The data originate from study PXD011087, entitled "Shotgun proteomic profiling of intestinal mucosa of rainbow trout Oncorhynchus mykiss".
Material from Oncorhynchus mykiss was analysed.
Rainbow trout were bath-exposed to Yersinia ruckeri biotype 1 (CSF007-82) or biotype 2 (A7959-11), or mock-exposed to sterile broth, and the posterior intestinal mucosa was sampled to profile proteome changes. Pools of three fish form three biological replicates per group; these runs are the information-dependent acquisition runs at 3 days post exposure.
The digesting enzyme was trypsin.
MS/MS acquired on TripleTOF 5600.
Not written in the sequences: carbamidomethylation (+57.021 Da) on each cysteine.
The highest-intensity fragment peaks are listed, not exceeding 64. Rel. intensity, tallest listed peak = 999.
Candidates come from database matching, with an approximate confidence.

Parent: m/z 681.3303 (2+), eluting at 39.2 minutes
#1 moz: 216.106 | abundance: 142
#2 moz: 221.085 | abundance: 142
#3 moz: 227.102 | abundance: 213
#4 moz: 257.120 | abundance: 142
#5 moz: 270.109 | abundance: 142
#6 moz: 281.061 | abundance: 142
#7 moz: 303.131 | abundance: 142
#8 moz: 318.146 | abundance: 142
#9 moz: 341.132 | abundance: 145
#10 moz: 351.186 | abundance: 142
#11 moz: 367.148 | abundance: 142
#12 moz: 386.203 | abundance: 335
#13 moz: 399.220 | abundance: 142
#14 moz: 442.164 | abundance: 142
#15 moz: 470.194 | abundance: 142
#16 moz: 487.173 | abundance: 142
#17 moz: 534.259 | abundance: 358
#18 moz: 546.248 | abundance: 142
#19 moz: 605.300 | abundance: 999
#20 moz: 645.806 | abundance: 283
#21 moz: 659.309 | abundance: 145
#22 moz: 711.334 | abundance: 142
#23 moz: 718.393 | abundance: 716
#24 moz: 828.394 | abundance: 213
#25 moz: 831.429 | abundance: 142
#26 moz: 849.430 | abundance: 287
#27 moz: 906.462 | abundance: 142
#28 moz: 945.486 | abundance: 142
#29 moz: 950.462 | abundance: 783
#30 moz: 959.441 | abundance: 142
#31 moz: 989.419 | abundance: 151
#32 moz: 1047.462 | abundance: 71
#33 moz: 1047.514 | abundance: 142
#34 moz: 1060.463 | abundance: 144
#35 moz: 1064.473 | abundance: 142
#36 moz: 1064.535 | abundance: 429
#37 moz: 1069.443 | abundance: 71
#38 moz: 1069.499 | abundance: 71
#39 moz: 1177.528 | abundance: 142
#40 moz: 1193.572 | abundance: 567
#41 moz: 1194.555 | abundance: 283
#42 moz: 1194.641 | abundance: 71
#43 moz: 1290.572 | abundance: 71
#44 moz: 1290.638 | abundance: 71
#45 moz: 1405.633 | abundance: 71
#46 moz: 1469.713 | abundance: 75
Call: APENTMLAMQQK (very high)
Modifications: none | Calculated mass: 1360.6479 Da | Precursor mass error: -1.4 ppm | Share of listed intensity explained: 55% | Cleavages seen: 9 of 11 | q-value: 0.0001 | Source protein: Actinin, alpha 1 (LOC110512290, A0A8K9UY50) | Position in protein: 305-316 | Species: Oncorhynchus mykiss | Observed mass: 1360.646 Da | Residues whose order the peaks leave open: Q10-K12
Peak assignments: {"227.102": "internal-PE", "351.186": "y6-NH3++", "386.203": "y3-NH3", "605.300": "y5", "645.806": "y11++", "718.393": "y6", "828.394": "b8", "849.430": "y7", "950.462": "y8", "959.441": "b9", "1047.514": "y9-NH3", "1064.535": "y9", "1069.499": "b10-H2O", "1193.572": "y10", "1290.638": "y11"}